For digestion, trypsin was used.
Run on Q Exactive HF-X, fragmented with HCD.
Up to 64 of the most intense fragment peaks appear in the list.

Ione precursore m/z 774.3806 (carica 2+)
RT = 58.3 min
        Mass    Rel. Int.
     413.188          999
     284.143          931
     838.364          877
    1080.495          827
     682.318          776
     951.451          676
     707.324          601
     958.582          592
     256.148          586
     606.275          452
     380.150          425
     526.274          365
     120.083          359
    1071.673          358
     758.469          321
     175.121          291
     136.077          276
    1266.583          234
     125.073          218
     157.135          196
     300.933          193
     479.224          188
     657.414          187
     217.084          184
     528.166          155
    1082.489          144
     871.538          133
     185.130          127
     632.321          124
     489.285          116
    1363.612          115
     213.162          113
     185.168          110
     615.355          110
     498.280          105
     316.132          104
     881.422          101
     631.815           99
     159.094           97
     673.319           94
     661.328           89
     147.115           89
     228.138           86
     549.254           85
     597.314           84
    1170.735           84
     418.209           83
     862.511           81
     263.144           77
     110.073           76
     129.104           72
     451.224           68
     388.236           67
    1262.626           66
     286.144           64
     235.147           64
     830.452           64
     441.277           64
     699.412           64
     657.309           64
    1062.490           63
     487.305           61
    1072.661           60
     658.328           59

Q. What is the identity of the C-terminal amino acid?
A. R, that is, arginine.

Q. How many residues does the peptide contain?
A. Length: 13 residues.

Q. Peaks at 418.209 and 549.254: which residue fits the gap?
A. The gap equals 131.045 and corresponds to methionine (M), which has a residue mass of 131.040.

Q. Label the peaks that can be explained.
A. y1 +R (175.12); y3 +QD (418.21); y4 +M (549.25); y5 +G (606.28); y6 +T (707.32); y7 +M (838.36); y8 +I (951.45); y9 +E (1080.50); y10 +W (1266.58); y11^2+ +P (682.32); b2 +LA (185.13); b5 +PWE (597.31); y9-18 (1062.49); y11-18^2+ (673.32); a2 (157.14); int(PWE) (413.19); int(PWEI) (526.27); imm. W (159.09)

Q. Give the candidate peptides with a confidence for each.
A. LAPWEIMTGMQDR
Reliability: almost certain